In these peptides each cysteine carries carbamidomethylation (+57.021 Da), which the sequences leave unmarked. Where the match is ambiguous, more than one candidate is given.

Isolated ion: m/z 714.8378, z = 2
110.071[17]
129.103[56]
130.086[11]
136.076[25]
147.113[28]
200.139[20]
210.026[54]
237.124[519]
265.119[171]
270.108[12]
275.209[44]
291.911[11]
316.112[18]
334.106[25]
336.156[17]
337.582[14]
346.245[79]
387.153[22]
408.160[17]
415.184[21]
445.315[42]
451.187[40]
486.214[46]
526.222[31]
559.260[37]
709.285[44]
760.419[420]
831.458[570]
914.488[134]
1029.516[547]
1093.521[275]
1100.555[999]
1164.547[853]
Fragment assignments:
147.113 → y1
275.209 → y2
346.245 → y3
445.315 → y4
760.419 → y7
831.458 → y8
1093.521 → y10
1164.547 → y11
265.119 → b2
336.156 → b3
451.187 → b4
129.103 → y1-18
130.086 → y1-17
1029.516 → y10-64
1100.555 → y11-64
237.124 → a2
200.139 → int(AK)
316.112 → int(GEE)
334.106 → int(ADM(+15.99))
387.153 → int(AGEE)
415.184 → int(GEEV)
136.076 → imm. Y
Top candidate: TYADM(+15.99)AGEEVAKK (confidence 0.99)
Mods: oxidation on M5; Calculated monoisotopic mass: 1427.6602 Da; Precursor error: +0.6 ppm; Intensity explained: 92%; Cleavages seen: 9 of 12; Taxon: Chlamydomonas reinhardtii; Stretches of unproven order: T1-Y2, G7-E9

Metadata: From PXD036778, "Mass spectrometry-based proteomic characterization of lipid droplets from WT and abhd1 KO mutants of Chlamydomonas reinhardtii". The sample originates from Chlamydomonas reinhardtii. Protein cleavage by trypsin. The mass spectrometer used for acquisition was Q Exactive HF.